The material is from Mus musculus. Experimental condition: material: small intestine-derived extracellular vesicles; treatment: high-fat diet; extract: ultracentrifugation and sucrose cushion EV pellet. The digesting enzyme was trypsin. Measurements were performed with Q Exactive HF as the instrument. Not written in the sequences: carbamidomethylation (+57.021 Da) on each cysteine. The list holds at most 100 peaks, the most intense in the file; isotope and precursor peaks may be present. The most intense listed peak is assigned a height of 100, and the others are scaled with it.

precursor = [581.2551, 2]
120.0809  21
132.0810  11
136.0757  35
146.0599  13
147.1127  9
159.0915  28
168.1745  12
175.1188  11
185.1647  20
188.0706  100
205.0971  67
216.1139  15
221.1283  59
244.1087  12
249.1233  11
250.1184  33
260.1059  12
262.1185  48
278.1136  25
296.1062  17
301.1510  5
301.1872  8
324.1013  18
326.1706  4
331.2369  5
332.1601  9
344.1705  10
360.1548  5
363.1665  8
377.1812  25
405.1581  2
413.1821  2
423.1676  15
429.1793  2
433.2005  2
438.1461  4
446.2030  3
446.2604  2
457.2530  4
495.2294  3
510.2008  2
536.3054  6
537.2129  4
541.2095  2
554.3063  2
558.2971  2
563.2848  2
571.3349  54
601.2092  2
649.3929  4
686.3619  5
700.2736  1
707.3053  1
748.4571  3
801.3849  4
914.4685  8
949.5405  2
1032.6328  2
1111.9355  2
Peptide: NYVCYVTGW (almost certain, 99%)
PTMs: only the fixed ones; Precursor mass error: -0.4 ppm; Intensity explained: 40%; Bond coverage: 7 of 8; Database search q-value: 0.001; Protein match: Chymotrypsin-like elastase family member 2A (Cela2a, P05208); Residues: 154-162; Protein's organism: Mus musculus; Observed mass: 1160.496 Da; Order not shown by the fragments: N1-Y2
Ions assigned: 136.0757 = Imm-Y | 159.0915 = Imm-W | 205.0971 = y1+ | 244.1087 = y2-H2O+ | 250.1184 = a2+ | 260.1059 = b2-H2O+ | 262.1185 = y2+ | 278.1136 = b2+ | 360.1548 = b3-NH3+ | 363.1665 = y3+ | 377.1812 = b3+ | 423.1676 = int YVC | 537.2129 = b4+ | 700.2736 = b5+